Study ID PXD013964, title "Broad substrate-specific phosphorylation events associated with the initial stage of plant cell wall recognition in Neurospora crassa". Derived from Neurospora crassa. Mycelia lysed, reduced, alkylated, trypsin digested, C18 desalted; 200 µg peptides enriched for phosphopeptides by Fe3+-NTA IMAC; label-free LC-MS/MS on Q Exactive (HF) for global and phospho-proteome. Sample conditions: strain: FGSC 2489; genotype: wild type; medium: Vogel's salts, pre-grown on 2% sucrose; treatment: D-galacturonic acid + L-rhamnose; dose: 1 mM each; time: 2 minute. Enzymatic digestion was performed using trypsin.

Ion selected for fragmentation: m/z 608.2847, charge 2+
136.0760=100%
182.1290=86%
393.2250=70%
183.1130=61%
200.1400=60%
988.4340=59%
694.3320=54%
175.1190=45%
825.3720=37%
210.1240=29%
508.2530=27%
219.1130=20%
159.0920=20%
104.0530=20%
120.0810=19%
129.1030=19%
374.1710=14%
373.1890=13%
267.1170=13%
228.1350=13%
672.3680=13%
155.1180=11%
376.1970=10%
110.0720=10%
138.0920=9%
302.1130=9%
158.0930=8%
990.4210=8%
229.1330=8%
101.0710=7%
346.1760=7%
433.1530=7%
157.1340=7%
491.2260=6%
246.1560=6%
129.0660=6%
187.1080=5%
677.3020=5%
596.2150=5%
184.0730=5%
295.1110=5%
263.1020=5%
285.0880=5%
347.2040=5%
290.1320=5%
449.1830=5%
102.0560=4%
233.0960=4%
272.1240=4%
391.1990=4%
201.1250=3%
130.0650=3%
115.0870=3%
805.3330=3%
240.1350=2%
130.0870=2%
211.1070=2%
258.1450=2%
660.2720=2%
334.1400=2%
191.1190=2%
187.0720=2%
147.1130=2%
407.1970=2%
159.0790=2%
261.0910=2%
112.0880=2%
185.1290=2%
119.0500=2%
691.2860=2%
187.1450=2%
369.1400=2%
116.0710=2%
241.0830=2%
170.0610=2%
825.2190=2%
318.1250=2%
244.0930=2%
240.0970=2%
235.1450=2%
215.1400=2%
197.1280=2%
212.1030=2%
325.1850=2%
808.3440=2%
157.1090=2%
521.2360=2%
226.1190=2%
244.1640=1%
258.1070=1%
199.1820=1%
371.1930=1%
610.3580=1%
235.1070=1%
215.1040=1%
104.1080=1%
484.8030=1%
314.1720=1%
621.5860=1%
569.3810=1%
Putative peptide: QVYMWDFAR, probability 99%
PTMs: none; Calculated monoisotopic mass: 1214.5543 Da; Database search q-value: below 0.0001; Source protein: glutamate--tRNA ligase (NCU08894, Q1K698); Protein positions: 343-351; Precursor neutral mass: 1214.555 Da; Order not shown by the fragments: Q1-V2
Labelled peaks: y1 at 175.12; y2 at 246.16; y3 at 393.23; y4 at 508.25; y5 at 694.33; y6 at 825.37; y7 at 988.43; b2 at 228.14; b3 at 391.20; y1-H2O at 157.11; y1-NH3 at 158.09; y2-NH3 at 229.13; y3-NH3 at 376.20; y4-NH3 at 491.23; y5-NH3 at 677.30; y6-NH3 at 808.34; b2-H2O at 210.12; b2-NH3 at 211.11; b3-H2O at 373.19; b3-NH3 at 374.17; b5-NH3 at 691.29; b6-H2O at 805.33; a1 at 101.07; a2 at 200.14; internal FA-CO at 191.12; internal FA at 219.11; internal DF-CO at 235.11; internal DF at 263.10; internal YM-CO at 267.12; internal MW-CO at 290.13; internal YM at 295.11; internal WD at 302.11; internal MW at 318.13; internal DFA at 334.14; internal MWD at 433.15; internal WDF at 449.18; internal YMWD at 596.22; immonium M at 104.05; immonium R-NH3 at 112.09; immonium F at 120.08; immonium Y at 136.08; immonium W at 159.09